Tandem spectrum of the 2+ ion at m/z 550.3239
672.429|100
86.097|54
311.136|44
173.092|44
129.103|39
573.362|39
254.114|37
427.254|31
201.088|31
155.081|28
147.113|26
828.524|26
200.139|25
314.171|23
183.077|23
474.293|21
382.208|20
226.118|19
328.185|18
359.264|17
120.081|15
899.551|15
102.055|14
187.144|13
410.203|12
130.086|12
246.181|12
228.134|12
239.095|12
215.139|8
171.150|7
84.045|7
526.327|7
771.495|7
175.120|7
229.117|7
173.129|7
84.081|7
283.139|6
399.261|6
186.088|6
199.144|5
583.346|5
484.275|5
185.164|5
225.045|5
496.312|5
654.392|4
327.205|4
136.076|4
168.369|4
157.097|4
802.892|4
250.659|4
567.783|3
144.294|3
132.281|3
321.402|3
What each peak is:
147.113: y1 +K
246.181: y2 +V
359.264: y3 +L
474.293: y4 +D
573.362: y5 +V
672.429: y6 +V
771.495: y7 +V
828.524: y8 +G
899.551: y9 +A
201.088: b2 +EA
129.103: y1-H2O
130.086: y1-NH3
183.077: b2-H2O
254.114: b3-H2O
311.136: b4-H2O
410.203: b5-H2O
102.055: a1
173.092: a2
157.097: internal GV
171.150: internal VV-CO
199.144: internal VV
228.134: internal AGV
229.117: internal DL
314.171: internal VVD
328.185: internal VDL
427.254: internal VVDL
84.045: imm. E-H2O
84.081: imm. K-NH3
86.097: imm. L/I
Leading candidate: EAAGVVVDLVK 0.99
Modifications: none
Error: +4.3 ppm
Intensity explained: 74%
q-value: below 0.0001
Neutral mass: 1098.633 Da
Order not shown by the fragments: E1-A2

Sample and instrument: Source organism: Verticillium dahliae JR2. Sample details: strain: JR2; material: mycelium; medium: potato dextrose medium; time: 72 h growth; extract: GFP-Trap affinity pull-down. Cleavage enzyme: trypsin. The experiment used Q Exactive HF as its mass spectrometer. The peak lists were processed by MaxQuant, which moves fragments of known charge to their 1+ m/z.